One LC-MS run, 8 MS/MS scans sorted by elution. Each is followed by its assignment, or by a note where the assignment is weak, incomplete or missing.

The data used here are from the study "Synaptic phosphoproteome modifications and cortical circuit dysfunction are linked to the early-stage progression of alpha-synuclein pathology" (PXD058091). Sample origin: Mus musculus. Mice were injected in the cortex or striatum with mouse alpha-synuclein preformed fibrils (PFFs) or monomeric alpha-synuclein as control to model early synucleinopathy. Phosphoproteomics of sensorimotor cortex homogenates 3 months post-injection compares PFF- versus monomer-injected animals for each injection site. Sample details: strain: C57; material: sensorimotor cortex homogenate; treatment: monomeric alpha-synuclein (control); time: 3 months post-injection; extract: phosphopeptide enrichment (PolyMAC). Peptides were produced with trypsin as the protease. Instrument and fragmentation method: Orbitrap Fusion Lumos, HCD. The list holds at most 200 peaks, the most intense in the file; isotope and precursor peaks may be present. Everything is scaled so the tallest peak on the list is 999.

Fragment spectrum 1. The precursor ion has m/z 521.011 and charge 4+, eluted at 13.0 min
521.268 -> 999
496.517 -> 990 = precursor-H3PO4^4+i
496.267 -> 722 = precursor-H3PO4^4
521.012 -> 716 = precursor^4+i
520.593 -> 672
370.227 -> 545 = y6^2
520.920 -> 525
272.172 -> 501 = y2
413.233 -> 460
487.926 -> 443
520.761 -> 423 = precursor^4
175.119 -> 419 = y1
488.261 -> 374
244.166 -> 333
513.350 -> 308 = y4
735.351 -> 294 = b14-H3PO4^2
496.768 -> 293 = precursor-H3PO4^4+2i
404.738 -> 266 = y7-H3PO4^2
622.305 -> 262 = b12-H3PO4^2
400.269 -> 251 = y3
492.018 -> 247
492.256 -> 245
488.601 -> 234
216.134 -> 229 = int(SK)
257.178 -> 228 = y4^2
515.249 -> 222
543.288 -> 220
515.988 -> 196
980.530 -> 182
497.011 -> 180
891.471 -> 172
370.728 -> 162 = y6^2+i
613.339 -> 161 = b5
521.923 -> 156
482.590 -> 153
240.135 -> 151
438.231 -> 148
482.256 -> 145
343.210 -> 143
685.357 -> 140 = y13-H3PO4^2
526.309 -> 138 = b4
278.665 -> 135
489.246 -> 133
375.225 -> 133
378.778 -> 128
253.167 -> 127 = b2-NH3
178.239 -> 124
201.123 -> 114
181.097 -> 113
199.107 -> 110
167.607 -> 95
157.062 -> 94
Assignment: LRQQSSSSKGDS(ph)PELKPR as its M+1 isotope
Assignment confidence: 90%
Molecular formula: C82H143N28O33P; Source protein: Disabled homolog 2-interacting protein (Dab2ip, Q3UHC7)

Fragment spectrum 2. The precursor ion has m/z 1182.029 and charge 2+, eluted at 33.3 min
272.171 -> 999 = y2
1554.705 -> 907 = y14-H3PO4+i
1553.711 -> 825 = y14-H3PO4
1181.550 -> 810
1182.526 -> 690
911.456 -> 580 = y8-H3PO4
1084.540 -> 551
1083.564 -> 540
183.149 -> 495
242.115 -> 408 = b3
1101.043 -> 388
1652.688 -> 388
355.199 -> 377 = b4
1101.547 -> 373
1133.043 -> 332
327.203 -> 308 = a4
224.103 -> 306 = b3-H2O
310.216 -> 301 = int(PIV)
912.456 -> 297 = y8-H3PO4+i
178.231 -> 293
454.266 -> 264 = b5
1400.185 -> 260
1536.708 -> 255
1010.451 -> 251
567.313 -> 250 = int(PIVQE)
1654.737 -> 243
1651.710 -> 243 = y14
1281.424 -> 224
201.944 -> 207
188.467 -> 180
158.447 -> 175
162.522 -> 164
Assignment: GSPIVQEPEEASEPKEESS(ph)PR as its M+1 isotope
Assignment confidence: 85%
Molecular formula: C95H153N26O42P; Source protein: Ankyrin-2 (Ank2, Q8C8R3)

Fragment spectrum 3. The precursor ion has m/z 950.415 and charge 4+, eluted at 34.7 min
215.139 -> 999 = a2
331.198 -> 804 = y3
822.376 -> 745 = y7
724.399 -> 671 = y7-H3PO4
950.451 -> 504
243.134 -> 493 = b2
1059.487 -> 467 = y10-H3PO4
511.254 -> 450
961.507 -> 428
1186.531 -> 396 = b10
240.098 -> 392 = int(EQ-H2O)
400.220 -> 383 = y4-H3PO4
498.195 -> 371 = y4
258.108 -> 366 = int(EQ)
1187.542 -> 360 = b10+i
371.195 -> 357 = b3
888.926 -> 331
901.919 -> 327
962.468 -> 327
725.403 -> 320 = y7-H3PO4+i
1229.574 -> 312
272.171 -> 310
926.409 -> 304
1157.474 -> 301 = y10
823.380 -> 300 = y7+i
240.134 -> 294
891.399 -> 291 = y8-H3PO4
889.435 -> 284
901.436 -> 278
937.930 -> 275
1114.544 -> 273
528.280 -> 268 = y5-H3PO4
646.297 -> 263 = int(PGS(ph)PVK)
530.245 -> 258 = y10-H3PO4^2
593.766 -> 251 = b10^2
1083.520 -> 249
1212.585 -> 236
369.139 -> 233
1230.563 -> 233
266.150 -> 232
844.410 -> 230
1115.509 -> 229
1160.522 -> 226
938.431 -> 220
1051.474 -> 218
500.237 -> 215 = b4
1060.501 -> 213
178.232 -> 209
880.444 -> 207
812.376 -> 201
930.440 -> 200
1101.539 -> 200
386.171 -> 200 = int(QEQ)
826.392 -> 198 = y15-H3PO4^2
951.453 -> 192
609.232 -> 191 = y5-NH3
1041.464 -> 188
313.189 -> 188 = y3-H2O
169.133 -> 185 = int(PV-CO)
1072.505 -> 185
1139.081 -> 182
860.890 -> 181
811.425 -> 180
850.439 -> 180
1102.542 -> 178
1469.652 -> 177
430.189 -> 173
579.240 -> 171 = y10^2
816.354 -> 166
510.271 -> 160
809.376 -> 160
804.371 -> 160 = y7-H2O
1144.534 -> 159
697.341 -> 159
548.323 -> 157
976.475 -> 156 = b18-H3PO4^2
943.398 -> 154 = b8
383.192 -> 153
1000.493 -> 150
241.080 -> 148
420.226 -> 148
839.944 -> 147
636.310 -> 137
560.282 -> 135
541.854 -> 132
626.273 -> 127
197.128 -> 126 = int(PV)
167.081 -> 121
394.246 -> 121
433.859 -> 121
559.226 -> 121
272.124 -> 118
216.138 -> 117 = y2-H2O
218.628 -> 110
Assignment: LEQEQEGEKDIATEKPGS(ph)PVKST(ph)PAS(ph)PVQS(ph)PSK
Assignment confidence: 35%
Also possible: LEQEQEGEKDIATEKPGS(ph)PVKS(ph)TPAS(ph)PVQS(ph)PSK, 25%; LEQEQEGEKDIAT(ph)EKPGSPVKST(ph)PAS(ph)PVQS(ph)PSK, 5%; LEQEQEGEKDIATEKPGS(ph)PVKST(ph)PAS(ph)PVQSPS(ph)K, 5%
The peaks do not settle the modification site.

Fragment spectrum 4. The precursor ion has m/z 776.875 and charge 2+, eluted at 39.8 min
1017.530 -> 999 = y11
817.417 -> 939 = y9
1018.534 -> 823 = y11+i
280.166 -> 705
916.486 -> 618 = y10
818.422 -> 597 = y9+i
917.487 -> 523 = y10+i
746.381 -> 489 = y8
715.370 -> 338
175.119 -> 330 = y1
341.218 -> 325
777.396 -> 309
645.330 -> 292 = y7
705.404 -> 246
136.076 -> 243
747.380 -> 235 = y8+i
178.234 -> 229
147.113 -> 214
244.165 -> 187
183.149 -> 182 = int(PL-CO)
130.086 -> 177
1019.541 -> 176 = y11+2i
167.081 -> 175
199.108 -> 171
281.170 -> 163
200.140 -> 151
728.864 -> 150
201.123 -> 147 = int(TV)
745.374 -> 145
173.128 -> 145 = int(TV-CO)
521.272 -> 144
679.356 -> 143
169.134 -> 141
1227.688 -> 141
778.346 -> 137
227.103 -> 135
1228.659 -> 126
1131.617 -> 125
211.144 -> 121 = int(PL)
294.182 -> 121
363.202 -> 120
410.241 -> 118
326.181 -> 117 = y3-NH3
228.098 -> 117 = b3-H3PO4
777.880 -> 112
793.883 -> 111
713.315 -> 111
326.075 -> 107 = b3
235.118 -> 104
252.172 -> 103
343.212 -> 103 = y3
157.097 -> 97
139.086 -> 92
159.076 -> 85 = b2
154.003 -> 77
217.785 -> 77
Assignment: TGS(ph)PLTVATGASSPAR
Assignment confidence: 98%
Molecular formula: C61H106N19O26P

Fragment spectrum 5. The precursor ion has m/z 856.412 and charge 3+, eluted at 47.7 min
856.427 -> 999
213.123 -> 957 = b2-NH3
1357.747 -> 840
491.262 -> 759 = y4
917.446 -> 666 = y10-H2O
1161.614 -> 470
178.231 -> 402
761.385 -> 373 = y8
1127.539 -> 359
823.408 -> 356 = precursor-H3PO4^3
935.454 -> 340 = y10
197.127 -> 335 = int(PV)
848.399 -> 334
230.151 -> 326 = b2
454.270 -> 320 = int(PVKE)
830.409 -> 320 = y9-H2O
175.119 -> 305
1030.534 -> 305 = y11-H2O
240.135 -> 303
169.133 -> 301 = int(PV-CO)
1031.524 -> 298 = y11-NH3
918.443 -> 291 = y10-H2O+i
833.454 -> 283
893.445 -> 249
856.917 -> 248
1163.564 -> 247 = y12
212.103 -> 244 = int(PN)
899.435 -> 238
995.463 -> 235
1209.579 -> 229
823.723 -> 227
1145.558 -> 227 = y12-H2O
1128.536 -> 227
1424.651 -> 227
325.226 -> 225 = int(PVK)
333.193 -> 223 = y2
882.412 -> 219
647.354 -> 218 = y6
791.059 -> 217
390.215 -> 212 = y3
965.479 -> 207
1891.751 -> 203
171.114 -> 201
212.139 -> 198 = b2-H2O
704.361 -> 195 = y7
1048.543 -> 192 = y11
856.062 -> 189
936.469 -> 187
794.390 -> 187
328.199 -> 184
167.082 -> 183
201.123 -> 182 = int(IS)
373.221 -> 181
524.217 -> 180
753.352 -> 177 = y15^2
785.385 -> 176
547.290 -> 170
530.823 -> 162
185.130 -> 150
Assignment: KTPVKEPNS(ph)ENVDISSGGGVTGWK as its M+1 isotope
Assignment confidence: 45%
Also possible: KT(ph)PVKEPNSENVDISSGGGVTGWK as its M+1 isotope, 15%; KTPVKEPNSENVDISS(ph)GGGVTGWK as its M+1 isotope, 10%; KTPVKEPN(deam)S(ph)ENVDISSGGGVTGWK, 5%
Source protein: Ras-related protein Rab-10 (Rab10, P61027)

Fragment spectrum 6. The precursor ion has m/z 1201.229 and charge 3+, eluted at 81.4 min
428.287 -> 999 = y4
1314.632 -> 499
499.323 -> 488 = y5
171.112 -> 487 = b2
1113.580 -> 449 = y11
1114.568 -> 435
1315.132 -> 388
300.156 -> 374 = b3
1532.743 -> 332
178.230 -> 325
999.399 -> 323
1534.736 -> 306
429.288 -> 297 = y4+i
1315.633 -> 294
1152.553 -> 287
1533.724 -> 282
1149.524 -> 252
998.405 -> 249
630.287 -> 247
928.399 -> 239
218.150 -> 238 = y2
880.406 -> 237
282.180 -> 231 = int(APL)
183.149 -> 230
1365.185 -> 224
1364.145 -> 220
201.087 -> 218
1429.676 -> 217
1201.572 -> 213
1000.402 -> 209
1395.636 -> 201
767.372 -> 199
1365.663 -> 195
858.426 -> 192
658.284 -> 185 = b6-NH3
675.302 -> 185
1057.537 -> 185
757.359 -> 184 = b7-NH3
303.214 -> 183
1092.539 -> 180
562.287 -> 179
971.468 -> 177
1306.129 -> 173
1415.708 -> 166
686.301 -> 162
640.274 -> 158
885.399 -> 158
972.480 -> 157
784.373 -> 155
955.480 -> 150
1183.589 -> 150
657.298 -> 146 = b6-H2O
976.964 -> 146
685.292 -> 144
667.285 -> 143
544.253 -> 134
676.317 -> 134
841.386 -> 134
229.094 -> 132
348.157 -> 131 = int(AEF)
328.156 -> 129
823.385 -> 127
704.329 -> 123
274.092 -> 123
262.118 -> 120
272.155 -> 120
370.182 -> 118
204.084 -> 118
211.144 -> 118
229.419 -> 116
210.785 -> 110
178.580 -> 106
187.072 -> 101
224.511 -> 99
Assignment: VAEFNNVTPLSEEEVTSVKDMS(ph)PSAETEAPLAK as its M+2 isotope
Assignment confidence: 40%
Also possible: VAEFNNVT(ph)PLSEEEVTSVKDMSPSAETEAPLAK as its M+2 isotope, 10%
The peaks do not settle the modification site.

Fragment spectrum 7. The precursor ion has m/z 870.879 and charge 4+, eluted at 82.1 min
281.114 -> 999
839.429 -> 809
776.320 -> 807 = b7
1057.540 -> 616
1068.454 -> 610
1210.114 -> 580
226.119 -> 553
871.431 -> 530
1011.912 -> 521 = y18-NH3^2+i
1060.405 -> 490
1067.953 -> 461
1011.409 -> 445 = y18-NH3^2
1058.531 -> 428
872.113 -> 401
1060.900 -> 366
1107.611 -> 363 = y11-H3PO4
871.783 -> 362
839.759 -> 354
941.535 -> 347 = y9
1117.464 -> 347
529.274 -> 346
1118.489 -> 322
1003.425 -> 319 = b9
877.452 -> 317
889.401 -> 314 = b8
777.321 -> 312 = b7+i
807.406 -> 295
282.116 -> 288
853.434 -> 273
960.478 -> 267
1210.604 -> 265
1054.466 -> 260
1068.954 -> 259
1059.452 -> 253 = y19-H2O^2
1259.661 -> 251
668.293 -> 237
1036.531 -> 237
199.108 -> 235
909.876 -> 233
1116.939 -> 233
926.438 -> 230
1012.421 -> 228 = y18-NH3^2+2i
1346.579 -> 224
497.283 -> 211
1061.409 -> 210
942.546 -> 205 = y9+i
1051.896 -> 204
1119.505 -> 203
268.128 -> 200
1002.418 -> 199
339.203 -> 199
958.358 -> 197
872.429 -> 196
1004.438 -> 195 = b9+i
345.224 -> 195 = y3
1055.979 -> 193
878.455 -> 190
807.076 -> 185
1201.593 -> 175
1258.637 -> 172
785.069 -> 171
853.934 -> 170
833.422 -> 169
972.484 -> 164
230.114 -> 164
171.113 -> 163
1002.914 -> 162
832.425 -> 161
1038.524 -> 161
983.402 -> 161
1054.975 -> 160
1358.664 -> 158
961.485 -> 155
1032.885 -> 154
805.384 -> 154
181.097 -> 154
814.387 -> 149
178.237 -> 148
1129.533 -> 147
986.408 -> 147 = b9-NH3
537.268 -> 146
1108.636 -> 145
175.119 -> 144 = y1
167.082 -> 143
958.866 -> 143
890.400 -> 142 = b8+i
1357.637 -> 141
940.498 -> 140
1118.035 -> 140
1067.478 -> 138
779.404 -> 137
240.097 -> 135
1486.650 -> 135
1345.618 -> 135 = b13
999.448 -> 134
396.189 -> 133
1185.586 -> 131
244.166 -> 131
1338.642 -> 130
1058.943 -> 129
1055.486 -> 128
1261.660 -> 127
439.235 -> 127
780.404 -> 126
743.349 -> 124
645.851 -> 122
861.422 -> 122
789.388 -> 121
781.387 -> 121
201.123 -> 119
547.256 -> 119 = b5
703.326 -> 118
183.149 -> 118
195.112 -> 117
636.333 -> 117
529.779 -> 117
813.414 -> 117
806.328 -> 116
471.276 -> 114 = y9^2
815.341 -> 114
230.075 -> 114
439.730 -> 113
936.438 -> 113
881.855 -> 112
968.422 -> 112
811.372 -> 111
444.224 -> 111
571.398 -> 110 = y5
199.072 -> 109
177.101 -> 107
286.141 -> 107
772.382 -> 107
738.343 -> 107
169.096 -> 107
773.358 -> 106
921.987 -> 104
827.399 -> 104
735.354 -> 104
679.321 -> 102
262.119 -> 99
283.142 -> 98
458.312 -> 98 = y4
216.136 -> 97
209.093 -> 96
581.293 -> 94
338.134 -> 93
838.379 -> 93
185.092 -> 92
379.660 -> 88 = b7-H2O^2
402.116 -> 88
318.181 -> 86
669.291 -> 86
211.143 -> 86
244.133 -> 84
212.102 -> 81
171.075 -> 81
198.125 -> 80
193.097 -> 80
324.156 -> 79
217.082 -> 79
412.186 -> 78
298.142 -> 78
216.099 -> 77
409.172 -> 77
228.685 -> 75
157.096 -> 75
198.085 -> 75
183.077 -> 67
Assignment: RDTSSNDINGGVEPT(ph)PSTVST(ph)PS(ph)PSADLLGLR
Assignment confidence: 15%
Also possible: RDTSSNDINGGVEPTPSTVS(ph)T(ph)PS(ph)PSADLLGLR, 5%; RDTSSNDINGGVEPT(ph)PSTVS(ph)TPS(ph)PSADLLGLR, 5%; RDTSSNDINGGVEPTPS(ph)TVST(ph)PS(ph)PSADLLGLR, 5%
The peaks do not settle the modification site.

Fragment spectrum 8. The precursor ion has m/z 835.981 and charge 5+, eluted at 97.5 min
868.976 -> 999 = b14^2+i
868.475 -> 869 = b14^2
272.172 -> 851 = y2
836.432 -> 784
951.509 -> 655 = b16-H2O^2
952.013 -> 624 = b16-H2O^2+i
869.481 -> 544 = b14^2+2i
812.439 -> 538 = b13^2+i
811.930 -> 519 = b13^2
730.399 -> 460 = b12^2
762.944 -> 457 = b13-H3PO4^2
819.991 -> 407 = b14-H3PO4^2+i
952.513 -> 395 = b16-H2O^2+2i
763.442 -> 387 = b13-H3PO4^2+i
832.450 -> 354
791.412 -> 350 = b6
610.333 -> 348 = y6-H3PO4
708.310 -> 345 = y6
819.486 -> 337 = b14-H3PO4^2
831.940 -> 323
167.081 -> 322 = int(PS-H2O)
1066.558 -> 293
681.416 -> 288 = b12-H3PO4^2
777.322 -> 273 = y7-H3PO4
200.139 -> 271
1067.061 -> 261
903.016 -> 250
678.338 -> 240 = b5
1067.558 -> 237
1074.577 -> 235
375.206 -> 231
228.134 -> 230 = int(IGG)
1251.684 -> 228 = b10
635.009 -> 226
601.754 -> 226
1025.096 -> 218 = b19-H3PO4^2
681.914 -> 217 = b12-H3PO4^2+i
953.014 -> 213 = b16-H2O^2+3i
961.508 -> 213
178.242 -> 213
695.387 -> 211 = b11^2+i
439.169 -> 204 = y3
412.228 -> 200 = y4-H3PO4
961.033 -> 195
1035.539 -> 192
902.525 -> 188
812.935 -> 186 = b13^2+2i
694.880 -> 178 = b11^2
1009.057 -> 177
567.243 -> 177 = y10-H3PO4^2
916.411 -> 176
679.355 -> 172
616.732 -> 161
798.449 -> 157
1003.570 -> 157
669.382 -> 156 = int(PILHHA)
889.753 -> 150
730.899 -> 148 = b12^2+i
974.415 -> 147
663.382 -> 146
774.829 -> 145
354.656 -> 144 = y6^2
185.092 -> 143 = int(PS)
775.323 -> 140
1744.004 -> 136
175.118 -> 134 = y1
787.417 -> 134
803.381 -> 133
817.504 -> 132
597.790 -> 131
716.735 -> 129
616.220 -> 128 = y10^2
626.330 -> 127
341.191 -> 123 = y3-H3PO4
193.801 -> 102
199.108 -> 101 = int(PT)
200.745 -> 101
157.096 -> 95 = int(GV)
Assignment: RLS(ph)LQLPILHHAYLPSIGGVDASC(cam)VS(ph)PC(cam)VS(ph)PTAS(ph)PR
Assignment confidence: 65%
Also possible: RLS(ph)LQLPILHHAYLPSIGGVDAS(ph)C(cam)VSPC(cam)VS(ph)PTAS(ph)PR, 10%; RLS(ph)LQLPILHHAYLPS(ph)IGGVDASC(cam)VSPC(cam)VS(ph)PTAS(ph)PR, 10%
The peaks do not settle the modification site.
Source protein: Gamma-aminobutyric acid type B receptor subunit 2 (Gabbr2, Q80T41)